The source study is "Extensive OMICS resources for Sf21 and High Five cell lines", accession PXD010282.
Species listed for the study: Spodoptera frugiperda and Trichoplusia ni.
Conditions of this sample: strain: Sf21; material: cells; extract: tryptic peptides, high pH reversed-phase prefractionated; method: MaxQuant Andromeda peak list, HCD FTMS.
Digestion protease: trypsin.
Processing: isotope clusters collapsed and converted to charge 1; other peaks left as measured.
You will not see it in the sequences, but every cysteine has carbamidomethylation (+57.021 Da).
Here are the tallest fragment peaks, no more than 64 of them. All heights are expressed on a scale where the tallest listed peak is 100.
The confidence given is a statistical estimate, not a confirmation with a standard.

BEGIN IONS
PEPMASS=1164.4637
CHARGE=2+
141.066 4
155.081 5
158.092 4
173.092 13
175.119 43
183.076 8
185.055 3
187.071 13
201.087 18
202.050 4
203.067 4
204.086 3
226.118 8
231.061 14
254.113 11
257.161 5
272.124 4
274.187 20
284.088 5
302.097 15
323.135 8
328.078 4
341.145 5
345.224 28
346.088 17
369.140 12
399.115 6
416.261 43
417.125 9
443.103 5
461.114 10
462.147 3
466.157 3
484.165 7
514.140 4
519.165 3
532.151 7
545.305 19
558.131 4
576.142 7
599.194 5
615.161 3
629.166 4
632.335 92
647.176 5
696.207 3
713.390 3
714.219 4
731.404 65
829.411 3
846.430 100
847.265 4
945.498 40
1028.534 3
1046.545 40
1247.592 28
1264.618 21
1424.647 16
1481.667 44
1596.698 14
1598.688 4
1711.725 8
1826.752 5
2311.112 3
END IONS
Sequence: EAADDDDDGCW(diox)TVDVSEAAVR
Probability: 90%
Formula: C92H138N26O43S; Theoretical neutral mass: 2326.9132 Da; Backbone bonds with an ion: 18 of 20; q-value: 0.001; Observed mass: 2326.913 Da; Order not shown by the fragments: E1-A2
Ion assignments: 175.119 (y_1); 274.187 (y_2); 345.224 (y_3); 416.261 (y_4); 545.305 (y_5); 632.335 (y_6); 731.404 (y_7); 846.430 (y_8); 945.498 (y_9); 1046.545 (y_10); 1264.618 (y_11); 1424.647 (y_12); 1481.667 (y_13); 1596.698 (y_14); 1711.725 (y_15); 1826.752 (y_16); 201.087 (b_2); 272.124 (b_3); 847.265 (b_8); 158.092 (y_1-NH3); 257.161 (y_2-NH3); 713.390 (y_7-H2O); 829.411 (y_8-NH3); 1028.534 (y_10-H2O); 1247.592 (y_11-NH3); 183.076 (b_2-H2O); 254.113 (b_3-H2O); 369.140 (b_4-H2O); 484.165 (b_5-H2O); 599.194 (b_6-H2O); 714.219 (b_7-H2O); 173.092 (a_2); 187.071 (internal AD); 203.067 (internal DD-CO); 231.061 (internal DD); 302.097 (internal ADD); 346.088 (internal DDD); 417.125 (internal ADDD); 461.114 (internal DDDD)